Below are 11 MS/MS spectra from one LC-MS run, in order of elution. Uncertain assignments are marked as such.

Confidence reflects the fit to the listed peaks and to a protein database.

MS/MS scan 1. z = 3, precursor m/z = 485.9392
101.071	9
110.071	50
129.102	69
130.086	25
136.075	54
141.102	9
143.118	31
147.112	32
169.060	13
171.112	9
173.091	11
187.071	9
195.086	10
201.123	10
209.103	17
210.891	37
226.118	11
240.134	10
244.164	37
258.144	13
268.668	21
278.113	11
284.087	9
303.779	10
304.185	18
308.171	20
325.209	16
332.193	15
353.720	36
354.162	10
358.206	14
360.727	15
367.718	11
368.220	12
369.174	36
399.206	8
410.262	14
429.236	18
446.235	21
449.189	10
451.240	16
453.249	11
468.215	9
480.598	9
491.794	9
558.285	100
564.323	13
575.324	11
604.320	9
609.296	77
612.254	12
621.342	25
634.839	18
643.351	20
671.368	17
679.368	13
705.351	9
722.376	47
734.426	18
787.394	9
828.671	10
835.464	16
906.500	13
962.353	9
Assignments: 147.112: y1 +K; 332.193: y3 +GQ; 446.235: y4 +N; 609.296: y5 +Y; 722.376: y6 +L; 835.464: y7 +L; 906.500: y8 +A; 643.351: y11 2+ +HGK[Carbamidomethyl]; 429.236: y11 3+; 171.112: b2 +VA; 308.171: b3 +H; 621.342: b6 +GK[Carbamidomethyl]A; 734.426: b7 +L; 367.718: b7 2+; 129.102: y1-H2O; 130.086: y1-NH3; 258.144: y2-NH3; 705.351: y6-NH3; 634.839: y11-NH3 2+; 604.320: b6-NH3; 143.118: a2; 195.086: int HG; 209.103: int AH; 278.113: int YN; 451.240: int AHGK[Carbamidomethyl]; 101.071: immonium Q; 110.071: immonium H; 136.075: immonium Y
Best match: VAHGK[Carbamidomethyl]ALLYNGQK - 70%

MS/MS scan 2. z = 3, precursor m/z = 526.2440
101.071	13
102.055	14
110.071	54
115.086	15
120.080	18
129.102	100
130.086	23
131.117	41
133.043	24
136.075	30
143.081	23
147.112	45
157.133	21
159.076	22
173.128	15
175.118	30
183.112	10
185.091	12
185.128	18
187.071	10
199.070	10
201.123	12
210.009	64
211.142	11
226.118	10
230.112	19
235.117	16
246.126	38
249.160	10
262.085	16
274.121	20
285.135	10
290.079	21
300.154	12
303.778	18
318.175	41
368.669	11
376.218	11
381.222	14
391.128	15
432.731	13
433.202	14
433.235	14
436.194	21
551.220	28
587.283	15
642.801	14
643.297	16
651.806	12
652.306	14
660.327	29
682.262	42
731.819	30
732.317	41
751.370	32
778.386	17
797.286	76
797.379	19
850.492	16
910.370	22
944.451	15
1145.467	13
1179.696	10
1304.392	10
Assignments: 147.112: y1 +K; 318.175: y3 +GN; 433.202: y4 +D; 660.327: y6 +NI; 797.379: y7 +H; 944.451: y8 +F; 587.283: y10 2+ +TQ; 651.806: y11 2+ +E; 731.819: y12 2+ +C[Carbamidomethyl]; 274.121: b2 +IC[Carbamidomethyl]; 129.102: y1-H2O; 130.086: y1-NH3; 643.297: y6-NH3; 642.801: y11-H2O 2+; 246.126: a2; 391.128: int C[Carbamidomethyl]ET; 101.071: immonium Q; 102.055: immonium E; 110.071: immonium H; 120.080: immonium F; 133.043: immonium C(cam); 652.306: y11 2+ iso1; 732.317: y12 2+ iso1
Best match: IC[Carbamidomethyl]ETQFHNIDGNK at M+1 - 99%

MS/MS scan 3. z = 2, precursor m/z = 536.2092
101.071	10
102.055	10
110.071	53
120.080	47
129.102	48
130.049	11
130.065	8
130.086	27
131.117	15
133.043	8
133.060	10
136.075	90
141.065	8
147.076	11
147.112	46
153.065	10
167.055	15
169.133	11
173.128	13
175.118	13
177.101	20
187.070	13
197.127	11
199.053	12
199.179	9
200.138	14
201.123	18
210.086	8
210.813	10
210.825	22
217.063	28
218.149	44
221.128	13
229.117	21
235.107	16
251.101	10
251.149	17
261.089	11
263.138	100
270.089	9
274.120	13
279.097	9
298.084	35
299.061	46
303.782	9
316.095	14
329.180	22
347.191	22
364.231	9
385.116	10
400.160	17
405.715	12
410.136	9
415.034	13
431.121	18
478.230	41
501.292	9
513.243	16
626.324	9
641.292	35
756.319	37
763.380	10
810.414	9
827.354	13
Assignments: 147.112: y1 +K; 218.149: y2 +A; 347.191: y3 +E; 478.230: y4 +M; 641.292: y5 +Y; 756.319: y6 +D; 827.354: y7 +A; 316.095: b3 +C[Pyro-carbamidomethyl]TA; 431.121: b4 +D; 129.102: y1-H2O; 130.086: y1-NH3; 200.138: y2-H2O; 201.123: y2-NH3; 329.180: y3-H2O; 298.084: b3-H2O; 217.063: a2; 410.136: int DYM; 102.055: immonium E; 136.075: immonium Y
Best match: C[Pyro-carbamidomethyl]TADYMEAK - 75%

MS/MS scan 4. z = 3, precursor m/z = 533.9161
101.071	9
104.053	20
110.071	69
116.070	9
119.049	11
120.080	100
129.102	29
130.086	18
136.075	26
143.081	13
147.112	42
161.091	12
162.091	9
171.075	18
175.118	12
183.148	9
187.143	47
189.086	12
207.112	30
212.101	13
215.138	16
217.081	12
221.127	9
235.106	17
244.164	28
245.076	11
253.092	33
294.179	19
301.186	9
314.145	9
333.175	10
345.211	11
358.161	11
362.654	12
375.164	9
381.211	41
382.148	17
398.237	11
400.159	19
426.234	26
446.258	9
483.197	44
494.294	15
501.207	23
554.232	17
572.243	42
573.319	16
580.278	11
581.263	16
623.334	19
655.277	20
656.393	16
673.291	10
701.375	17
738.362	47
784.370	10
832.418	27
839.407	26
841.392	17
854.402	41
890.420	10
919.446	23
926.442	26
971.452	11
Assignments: 147.112: y1 +K; 294.179: y2 +F; 381.211: y3 +S; 494.294: y4 +L; 623.334: y5 +E; 738.362: y6 +D; 839.407: y7 +T; 926.442: y8 +S; 253.092: b2 +HD; 400.159: b3 +F; 501.207: b4 +T; 572.243: b5 +A; 673.291: b6 +T; 129.102: y1-H2O; 130.086: y1-NH3; 382.148: b3-H2O; 483.197: b4-H2O; 554.232: b5-H2O; 655.277: b6-H2O; 161.091: int TS-CO; 171.075: int TS-H2O; 189.086: int TS; 207.112: int SF-CO; 217.081: int TD; 235.106: int SF; 245.076: int DE; 358.161: int DEL; 110.071: immonium H; 120.080: immonium F
Best match: HDFTATSTDELSFK at M+1 - 99%

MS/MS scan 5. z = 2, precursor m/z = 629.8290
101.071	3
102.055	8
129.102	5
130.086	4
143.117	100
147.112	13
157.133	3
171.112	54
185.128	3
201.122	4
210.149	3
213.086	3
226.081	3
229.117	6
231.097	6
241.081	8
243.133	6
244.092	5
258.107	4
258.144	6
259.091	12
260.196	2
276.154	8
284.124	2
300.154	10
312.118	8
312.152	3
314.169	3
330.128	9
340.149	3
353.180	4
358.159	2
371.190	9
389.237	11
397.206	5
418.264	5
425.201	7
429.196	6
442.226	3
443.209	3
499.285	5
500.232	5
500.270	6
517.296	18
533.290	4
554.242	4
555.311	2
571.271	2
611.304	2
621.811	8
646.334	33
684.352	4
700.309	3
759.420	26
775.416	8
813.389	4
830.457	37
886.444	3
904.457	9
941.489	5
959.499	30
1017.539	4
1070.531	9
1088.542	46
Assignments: 147.112: y1 +K; 276.154: y2 +E; 389.237: y3 +L; 517.296: y4 +Q; 646.334: y5 +E; 759.420: y6 +L; 830.457: y7 +A; 959.499: y8 +E; 1088.542: y9 +Q[Deamidated]; 171.112: b2 +AV; 300.154: b3 +Q[Deamidated]; 429.196: b4 +E; 500.232: b5 +A; 129.102: y1-H2O; 130.086: y1-NH3; 258.144: y2-H2O; 499.285: y4-H2O; 500.270: y4-NH3; 941.489: y8-H2O; 1070.531: y9-H2O; 143.117: a2; 157.133: int AL-CO; 185.128: int AL; 201.122: int VQ[Deamidated]-CO; 229.117: int VQ[Deamidated]; 231.097: int Q[Deamidated]E-CO; 241.081: int Q[Deamidated]E-H2O; 243.133: int LE; 258.107: int EQ; 259.091: int Q[Deamidated]E; 312.118: int Q[Deamidated]EA-H2O; 314.169: int EAL; 330.128: int Q[Deamidated]EA; 340.149: int VQ[Deamidated]E-H2O; 353.180: int LEQ-H2O; 358.159: int VQ[Deamidated]E; 371.190: int LEQ; 442.226: int ALEQ; 443.209: int Q[Deamidated]EAL; 101.071: immonium Q; 102.055: immonium E
Best match: AVQ[Deamidated]EALEQLEK - 99%

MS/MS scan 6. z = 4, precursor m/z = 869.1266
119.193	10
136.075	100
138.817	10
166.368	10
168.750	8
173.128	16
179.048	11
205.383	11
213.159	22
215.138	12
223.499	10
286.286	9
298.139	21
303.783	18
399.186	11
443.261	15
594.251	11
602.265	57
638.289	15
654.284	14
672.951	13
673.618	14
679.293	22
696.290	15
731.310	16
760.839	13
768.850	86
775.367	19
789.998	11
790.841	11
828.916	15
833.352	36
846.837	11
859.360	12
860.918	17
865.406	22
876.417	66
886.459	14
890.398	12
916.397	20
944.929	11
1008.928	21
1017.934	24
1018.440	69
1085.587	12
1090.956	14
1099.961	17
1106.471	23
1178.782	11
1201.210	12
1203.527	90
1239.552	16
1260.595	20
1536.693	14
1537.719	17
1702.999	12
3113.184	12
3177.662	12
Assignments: 775.367: y6; 890.398: y7 +D; 1106.471: y9 +SE; 1203.527: y10 +P; 602.265: y10 2+; 731.310: b13 2+; 833.352: b15 2+ +FG; 1017.934: b19 2+; 916.397: b17-H2O 2+; 1008.928: b19-H2O 2+; 1090.956: b20-NH3 2+; 215.138: a2; 136.075: immonium Y; 1018.440: b19 2+ iso1
Best match: EILHHDSSASHC[Carbamidomethyl]SFGPSQGYAPSEDNFGFYK at M+2 - 55%

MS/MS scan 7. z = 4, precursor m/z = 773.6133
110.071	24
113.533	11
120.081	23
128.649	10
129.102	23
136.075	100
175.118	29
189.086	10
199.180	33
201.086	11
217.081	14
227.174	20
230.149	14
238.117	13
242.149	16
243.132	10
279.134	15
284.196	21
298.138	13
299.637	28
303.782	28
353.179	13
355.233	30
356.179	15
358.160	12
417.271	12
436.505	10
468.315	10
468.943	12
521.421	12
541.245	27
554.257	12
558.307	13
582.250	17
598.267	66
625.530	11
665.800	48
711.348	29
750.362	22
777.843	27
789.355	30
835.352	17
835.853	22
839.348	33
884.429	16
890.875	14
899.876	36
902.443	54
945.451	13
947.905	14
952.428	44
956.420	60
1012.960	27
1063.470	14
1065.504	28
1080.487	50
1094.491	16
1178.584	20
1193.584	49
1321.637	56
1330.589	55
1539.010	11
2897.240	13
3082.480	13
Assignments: 175.118: y1 +R; 541.245: y4 +HND; 598.267: y5 +G; 299.637: y5 2+; 711.348: y6 +I; 356.179: y6 2+; 945.451: y8 +SF; 1330.589: y11 +PQC[Carbamidomethyl]; 665.800: y11 2+; 777.843: y13 2+ +SH; 835.352: y14 2+ +D; 899.876: y15 2+ +E; 956.420: y16 2+ +L; 1012.960: y17 2+ +I; 1094.491: y18 2+ +Y; 217.081: b2 +DT; 789.355: b7; 902.443: b8 +L; 1065.504: b9 +Y; 1178.584: b10 +I; 890.875: y15-H2O 2+; 947.905: y16-NH3 2+; 298.138: b3-H2O; 884.429: b8-H2O; 189.086: a2; 199.180: int IL-CO; 227.174: int IL; 230.149: int TK; 243.132: int EL; 358.160: int DEL; 110.071: immonium H; 120.081: immonium F; 136.075: immonium Y; 835.853: y14 2+ iso1
Best match: DTVTKDELYILEDSHPQC[Carbamidomethyl]SFIGHNDR at M+2 - 99%

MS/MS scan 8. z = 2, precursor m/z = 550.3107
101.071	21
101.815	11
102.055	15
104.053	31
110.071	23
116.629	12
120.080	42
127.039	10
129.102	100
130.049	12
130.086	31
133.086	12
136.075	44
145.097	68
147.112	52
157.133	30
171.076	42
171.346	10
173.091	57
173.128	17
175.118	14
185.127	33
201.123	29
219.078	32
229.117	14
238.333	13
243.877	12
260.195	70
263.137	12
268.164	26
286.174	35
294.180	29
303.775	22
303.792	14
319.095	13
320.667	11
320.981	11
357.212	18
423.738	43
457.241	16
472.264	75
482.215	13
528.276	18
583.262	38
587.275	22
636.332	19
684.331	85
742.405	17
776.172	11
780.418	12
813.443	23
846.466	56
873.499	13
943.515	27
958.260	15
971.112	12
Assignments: 147.112: y1 +K; 294.180: y2 +F; 457.241: y3 +Y; 528.276: y4 +A; 742.405: y6 +TL; 813.443: y7 +A; 173.091: b2 +TA; 286.174: b3 +L; 357.212: b4 +A; 129.102: y1-H2O; 130.086: y1-NH3; 268.164: b3-H2O; 145.097: a2; 120.080: immonium F; 136.075: immonium Y
Best match: TALATLAYFK at M+1 - 99%

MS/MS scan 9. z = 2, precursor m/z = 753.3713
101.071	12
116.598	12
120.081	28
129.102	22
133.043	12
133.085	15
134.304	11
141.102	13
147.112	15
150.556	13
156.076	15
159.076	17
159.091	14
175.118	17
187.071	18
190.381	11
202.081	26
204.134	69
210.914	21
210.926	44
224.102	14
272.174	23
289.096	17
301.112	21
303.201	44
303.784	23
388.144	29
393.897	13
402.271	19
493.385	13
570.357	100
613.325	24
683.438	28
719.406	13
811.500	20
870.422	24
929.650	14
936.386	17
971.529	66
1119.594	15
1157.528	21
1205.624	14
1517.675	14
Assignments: 147.112: y1 +K; 204.134: y2 +G; 303.201: y3 +V; 402.271: y4 +V; 570.357: y6 +PA; 683.438: y7 +L; 811.500: y8 +Q; 971.529: y9 +C[Carbamidomethyl]; 1205.624: y11 +SF; 187.071: b2 +DA; 301.112: b3 +N; 388.144: b4 +S; 936.386: b8; 129.102: y1-H2O; 159.076: a2; 202.081: int NS; 289.096: int C[Carbamidomethyl]Q; 101.071: immonium Q; 120.081: immonium F; 133.043: immonium C(cam)
Best match: DANSFC[Carbamidomethyl]QLPAVVGK - 99%

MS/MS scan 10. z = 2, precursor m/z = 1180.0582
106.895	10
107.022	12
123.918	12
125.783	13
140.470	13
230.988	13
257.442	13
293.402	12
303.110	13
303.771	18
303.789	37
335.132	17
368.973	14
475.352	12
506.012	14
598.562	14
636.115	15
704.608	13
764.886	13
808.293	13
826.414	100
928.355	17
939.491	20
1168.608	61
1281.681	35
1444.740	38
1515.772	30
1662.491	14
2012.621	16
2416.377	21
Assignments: 826.414: y8; 939.491: y9 +I; 1168.608: y11 +TQ; 1281.681: y12 +I; 1444.740: y13 +Y; 1515.772: y14 +A; 303.110: b3 +MNG; 335.132: int NGY
Best match: MNGYYDVAYITQIPSQAGNPR at M+1 - 90%

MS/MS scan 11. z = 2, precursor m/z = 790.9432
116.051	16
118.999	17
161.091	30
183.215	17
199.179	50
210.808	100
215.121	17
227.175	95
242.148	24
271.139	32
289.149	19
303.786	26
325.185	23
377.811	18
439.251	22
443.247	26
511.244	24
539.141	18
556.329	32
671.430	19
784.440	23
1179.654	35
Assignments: 161.091: y2 +AA; 289.149: y3 +Q; 227.175: b2 +IL; 556.329: b5 +VTE; 784.440: b7 +ID; 1179.654: b11; 271.139: y3-H2O; 199.179: a2; 242.148: int LQ; 325.185: int PIN; 439.251: int IDPI; 443.247: int LVTE
Best match: ILVTEIDPINALQAA - 90%

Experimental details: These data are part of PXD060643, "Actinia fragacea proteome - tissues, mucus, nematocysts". Organism of origin: Actinia fragacea. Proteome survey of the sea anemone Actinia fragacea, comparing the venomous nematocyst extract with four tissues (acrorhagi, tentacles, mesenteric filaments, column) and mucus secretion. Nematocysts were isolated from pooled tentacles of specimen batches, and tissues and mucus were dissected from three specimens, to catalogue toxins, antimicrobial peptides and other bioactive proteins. Proteins were cut into peptides with trypsin. Instrument: Q Exactive HF, HCD.